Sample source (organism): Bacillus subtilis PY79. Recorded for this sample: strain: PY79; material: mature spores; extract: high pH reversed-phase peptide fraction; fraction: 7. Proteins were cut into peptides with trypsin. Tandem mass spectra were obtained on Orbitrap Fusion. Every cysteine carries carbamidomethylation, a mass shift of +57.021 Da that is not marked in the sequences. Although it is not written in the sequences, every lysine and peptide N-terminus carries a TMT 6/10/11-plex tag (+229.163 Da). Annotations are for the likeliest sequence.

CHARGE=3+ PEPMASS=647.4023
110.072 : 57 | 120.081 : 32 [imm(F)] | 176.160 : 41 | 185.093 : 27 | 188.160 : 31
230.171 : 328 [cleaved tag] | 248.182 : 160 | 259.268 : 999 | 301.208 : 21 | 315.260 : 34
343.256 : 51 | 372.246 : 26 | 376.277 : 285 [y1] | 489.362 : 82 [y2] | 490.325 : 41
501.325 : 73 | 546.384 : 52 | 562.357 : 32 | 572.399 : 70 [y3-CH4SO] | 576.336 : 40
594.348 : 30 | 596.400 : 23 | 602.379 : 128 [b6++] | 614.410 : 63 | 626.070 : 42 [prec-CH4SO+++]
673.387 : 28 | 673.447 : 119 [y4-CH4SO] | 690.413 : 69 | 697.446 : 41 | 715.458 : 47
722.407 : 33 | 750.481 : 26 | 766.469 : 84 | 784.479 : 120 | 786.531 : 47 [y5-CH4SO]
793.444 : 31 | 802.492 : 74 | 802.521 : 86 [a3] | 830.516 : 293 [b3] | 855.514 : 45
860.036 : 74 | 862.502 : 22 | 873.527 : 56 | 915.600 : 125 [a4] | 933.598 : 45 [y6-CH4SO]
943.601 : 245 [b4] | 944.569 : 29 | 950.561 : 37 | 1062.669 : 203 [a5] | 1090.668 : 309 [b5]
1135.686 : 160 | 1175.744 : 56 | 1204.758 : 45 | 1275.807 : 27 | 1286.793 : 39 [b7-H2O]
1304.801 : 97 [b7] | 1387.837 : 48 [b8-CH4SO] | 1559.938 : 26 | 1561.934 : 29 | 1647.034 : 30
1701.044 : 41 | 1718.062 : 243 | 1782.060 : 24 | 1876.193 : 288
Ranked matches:
1. NKEIFITM(+15.99)LK | low
2. NKEIFLTM(+15.99)LK | low
The I/L forms fit the peaks equally well.
Precursor neutral mass: 1939.185 Da